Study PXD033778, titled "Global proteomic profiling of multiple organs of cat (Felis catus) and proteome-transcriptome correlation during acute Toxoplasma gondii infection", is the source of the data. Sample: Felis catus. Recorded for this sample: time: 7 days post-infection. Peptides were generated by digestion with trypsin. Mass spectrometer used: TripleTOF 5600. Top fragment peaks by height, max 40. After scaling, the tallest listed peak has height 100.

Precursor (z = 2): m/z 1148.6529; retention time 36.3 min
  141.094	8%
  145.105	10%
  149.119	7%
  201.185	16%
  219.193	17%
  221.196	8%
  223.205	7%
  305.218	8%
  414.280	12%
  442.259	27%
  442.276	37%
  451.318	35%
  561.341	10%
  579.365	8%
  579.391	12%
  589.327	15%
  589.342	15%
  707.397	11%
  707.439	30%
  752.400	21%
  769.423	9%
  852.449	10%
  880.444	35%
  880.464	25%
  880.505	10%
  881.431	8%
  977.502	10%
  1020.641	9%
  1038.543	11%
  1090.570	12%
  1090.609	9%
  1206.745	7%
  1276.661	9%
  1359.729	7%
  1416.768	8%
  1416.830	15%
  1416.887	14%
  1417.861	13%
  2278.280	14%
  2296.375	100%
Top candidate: [+304.2054]-HFYQPIWTLVGAGAK[+304.2054]
P(correct): 99%
Runners-up: n/a
Modified residues: an iTRAQ 8-plex tag on the N-terminus and an iTRAQ 8-plex tag on K15
Precursor mass error: -3.3 ppm
Intensity explained: 38%
Backbone bonds with an ion: 9 of 14
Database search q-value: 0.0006
Protein: FAD/NAD(P)-binding domain-containing protein (CBLIF, A0ABI7X8H4)
Protein positions: 157-171
Precursor neutral mass: 2295.291 Da
Fragment ions: y1 (451.318), y5 (707.439), y8 (1020.641), y11 (1416.830), b1 (442.276), b2 (589.342), b3 (752.400), b4 (880.464), b5 (977.502), b6 (1090.609), b7 (1276.661), b8-H2O (1359.729), a1 (414.280), a2 (561.341)